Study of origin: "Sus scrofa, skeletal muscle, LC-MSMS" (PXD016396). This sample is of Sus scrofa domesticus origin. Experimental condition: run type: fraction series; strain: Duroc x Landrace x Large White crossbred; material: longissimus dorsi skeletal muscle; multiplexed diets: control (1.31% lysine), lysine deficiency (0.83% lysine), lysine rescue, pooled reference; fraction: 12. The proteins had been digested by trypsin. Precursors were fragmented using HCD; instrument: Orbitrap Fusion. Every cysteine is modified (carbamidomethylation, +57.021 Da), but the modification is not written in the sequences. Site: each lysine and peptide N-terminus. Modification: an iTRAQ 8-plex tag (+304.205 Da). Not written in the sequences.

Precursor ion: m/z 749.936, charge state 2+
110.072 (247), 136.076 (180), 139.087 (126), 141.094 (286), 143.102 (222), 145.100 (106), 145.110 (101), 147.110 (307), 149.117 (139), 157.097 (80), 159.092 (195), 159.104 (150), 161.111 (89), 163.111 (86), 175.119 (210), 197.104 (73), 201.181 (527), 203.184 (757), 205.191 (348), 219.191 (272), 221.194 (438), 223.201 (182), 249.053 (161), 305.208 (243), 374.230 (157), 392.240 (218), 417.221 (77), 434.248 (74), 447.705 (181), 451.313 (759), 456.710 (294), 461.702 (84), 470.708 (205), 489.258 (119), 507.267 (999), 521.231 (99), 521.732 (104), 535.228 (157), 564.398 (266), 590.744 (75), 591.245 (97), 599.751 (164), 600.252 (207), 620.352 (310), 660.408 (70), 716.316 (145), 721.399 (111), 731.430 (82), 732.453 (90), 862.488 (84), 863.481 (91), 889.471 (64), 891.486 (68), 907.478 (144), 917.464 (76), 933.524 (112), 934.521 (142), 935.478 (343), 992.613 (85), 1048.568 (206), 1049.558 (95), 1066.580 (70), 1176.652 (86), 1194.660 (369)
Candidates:
1. SDLEWLK - 0.90
PTMs: only the fixed ones
Molecular formula: C55[13C]14H111N15[15N]2O19
Calculated mass: 1497.8653 Da
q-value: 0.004
Annotated peaks:
451.313 → y1
564.398 → y2
992.613 → y5
392.240 → b1
507.267 → b2
620.352 → b3
935.478 → b5
1048.568 → b6
862.488 → y4-NH3
489.258 → b2-H2O
917.464 → b5-H2O
907.478 → a5
159.092 → imm. W